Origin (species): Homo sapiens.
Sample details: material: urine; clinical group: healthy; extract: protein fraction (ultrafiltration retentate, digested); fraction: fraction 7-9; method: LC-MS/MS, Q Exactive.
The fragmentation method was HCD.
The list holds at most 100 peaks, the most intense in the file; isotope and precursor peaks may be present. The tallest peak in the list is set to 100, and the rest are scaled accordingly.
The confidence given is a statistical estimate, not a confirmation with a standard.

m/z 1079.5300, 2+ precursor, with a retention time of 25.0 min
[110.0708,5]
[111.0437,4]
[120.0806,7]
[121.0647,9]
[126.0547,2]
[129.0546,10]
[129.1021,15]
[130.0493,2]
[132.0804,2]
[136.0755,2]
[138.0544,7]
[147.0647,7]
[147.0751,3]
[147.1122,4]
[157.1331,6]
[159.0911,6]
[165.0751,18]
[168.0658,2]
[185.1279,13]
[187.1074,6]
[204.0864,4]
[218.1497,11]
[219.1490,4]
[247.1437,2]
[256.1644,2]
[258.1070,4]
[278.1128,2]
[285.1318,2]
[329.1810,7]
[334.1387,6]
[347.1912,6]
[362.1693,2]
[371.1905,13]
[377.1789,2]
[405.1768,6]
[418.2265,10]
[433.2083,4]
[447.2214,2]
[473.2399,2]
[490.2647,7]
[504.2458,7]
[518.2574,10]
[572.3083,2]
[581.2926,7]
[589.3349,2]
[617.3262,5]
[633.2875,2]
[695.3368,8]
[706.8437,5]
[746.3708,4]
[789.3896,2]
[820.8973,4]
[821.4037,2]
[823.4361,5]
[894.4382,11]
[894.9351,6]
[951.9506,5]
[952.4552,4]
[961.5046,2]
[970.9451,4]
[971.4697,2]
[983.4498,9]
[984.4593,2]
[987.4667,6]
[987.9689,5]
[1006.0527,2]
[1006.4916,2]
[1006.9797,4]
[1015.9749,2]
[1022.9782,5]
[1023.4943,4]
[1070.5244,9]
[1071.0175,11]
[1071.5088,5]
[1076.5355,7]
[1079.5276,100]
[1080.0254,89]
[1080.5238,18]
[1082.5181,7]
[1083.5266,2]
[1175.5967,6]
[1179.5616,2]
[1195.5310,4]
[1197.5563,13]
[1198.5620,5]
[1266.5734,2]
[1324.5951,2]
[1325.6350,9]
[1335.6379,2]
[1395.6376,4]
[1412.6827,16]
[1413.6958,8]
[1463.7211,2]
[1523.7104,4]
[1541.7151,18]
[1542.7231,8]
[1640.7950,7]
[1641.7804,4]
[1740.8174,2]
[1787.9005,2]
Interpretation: LAADFVESKDVC[Carbamidomethyl]KNYAEAK
Estimated confidence: 99%
Modifications: carbamidomethylation on C12; Calculated mass: 2157.0412 Da; Explained intensity: 81%; Source protein: Albumin (ALB, P02768); Protein positions: 329-347; Organism: Homo sapiens; Measured neutral mass: 2157.045 Da; Order not shown by the fragments: none
Annotated peaks: 1079.5276 = p^2, 1080.0254 = p^2 iso1, 1080.5238 = p^2 iso2, 1541.7151 = y13, 1412.6827 = y12, 129.1021 = y1-H2O, 371.1905 = b4, 1197.5563 = y10, 185.1279 = b2, 218.1497 = y2, 894.4382 = y15^2, 1071.0175 = p-H2O^2 iso1, 518.2574 = b5, 418.2265 = y4, 983.4498 = y8, 1070.5244 = p-H2O^2, 1325.6350 = y11, 695.3368 = y6, 1413.6958 = y12 iso1, 1542.7231 = y13 iso1, 1082.5181 = y9, 1076.5355 = b10, 490.2647 = a5, 120.0806 = immonium F, 1640.7950 = y14, 329.1810 = y3-H2O, 581.2926 = y5, 157.1331 = a2, 894.9351 = y15^2 iso1, 347.1912 = y3, 1175.5967 = b11, 987.4667 = y17^2, 405.1768 = internal-AADF, 334.1387 = internal-ADF, 1198.5620 = y10 iso1, 987.9689 = y17^2 iso1, 706.8437 = y12^2, 1022.9782 = y18^2, 617.3262 = b6, 823.4361 = y7, 951.9506 = y16^2, 952.4552 = y16^2 iso1, 219.1490 = internal-FV-CO, 1523.7104 = y13-H2O, 433.2083 = internal-ADFV, 147.1122 = y1, 746.3708 = b7, 1395.6376 = y12-NH3, 258.1070 = internal-AAD, 820.8973 = y14^2, 970.9451 = b17^2, 256.1644 = b3, 362.1693 = internal-DFV, 1463.7211 = b13, 1006.4916 = b18^2, 1335.6379 = b12, 589.3349 = a6, 1740.8174 = b15, 247.1437 = internal-FV, 1179.5616 = y10-H2O, 984.4593 = y8 iso1, 1083.5266 = y9 iso1, 789.3896 = b14^2, 136.0755 = immonium Y, 961.5046 = b9, 278.1128 = internal-NY, 821.4037 = y14^2 iso1